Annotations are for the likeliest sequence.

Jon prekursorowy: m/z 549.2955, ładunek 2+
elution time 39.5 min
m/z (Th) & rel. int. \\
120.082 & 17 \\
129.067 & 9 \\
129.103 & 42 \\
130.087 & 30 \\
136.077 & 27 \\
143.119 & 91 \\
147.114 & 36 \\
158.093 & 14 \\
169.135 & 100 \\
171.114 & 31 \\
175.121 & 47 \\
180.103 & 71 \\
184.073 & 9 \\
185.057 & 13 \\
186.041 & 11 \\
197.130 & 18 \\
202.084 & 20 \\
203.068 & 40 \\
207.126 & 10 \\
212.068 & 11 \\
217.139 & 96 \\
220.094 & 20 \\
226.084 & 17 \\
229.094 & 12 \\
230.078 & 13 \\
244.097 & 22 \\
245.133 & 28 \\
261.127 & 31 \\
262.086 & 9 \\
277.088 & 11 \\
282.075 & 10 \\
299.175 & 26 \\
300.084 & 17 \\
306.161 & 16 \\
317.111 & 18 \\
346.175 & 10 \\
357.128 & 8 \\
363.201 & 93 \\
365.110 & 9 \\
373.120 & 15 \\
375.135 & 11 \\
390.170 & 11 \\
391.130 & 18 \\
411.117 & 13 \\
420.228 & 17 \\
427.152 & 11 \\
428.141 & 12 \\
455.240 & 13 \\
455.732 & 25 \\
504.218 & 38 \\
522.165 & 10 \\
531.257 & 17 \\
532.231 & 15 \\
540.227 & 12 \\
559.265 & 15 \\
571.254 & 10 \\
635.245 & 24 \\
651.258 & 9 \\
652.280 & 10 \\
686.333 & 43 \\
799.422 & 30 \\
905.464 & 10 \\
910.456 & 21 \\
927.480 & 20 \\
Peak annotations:
m/z 129.10: y1-18
m/z 130.09: y1-17
m/z 143.12: a2
m/z 147.11: y1
m/z 171.11: b2
m/z 299.18: b3
m/z 420.23: y3
m/z 455.24: y7-18^2
m/z 455.73: y7-17^2
m/z 531.26: y4-18
m/z 540.23: internal LHEC(cam)
m/z 686.33: y5
m/z 799.42: y6
m/z 910.46: y7-17
m/z 927.48: y7
ID: AVQLHEC(cam)IK
Confidence in the match: very high
Alternatives: none in contention
PTMs: carbamidomethylation on C7; Calculated monoisotopic mass: 1096.5699 Da; Mass error: +5.9 ppm; Matched intensity: 29%; Bonds covered: 5 of 8; Protein's organism: Bombyx mori; Observed mass: 1096.576 Da; Residues the ladder does not order: A1-V2, H5-E6, C7-I8

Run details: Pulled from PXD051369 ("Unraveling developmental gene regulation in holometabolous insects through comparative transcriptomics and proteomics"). Source species: Bombyx mori. Experimental condition: material: whole animal; time: egg, freshly laid (white); stage: egg. Cleavage enzyme: trypsin. Spectra were recorded on Orbitrap Exploris 480 using HCD fragmentation.